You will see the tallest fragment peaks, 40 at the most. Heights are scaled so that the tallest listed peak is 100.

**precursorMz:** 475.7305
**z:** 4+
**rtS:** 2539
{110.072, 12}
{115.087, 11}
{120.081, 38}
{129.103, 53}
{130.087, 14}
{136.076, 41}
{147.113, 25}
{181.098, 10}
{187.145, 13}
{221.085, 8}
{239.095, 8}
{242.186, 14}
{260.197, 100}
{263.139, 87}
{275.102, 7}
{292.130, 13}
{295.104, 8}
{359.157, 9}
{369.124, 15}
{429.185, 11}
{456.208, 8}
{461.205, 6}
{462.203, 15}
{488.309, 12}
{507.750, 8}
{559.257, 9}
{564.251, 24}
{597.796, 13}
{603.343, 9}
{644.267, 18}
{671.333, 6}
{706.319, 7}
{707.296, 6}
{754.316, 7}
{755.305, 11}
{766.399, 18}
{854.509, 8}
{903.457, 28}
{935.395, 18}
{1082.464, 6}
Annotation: y1 at 147.113, y2 at 260.197, y4 at 488.309, y5 at 603.343, y6 at 766.399, y7 at 903.457, y9++ at 597.796, y10++ at 671.333, b4 at 462.203, b5 at 559.257, b6 at 706.319, y1-H2O at 129.103, y1-NH3 at 130.087, y2-H2O at 242.186, y8-NH3++ at 507.750, int(YQ) at 292.130, H immonium at 110.072, F immonium at 120.081, Y immonium at 136.076
Possible peptides:
* MKDSPFYQHYDLDLK (99%)
Modifications: none | Formula: C87H126N20O26S | Monoisotopic mass: 1898.8873 Da | Precursor error: +2.9 ppm | Protein: Ribosomal protein S6 kinase alpha-5 (RPS6KA5, O75582) | Residues: 414-428 | Observed mass: 1898.893 Da | Stretches of unproven order: M1-S4, Y7-Q8, L12-D13

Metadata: The material is from Homo sapiens. Spectra were acquired by HCD fragmentation.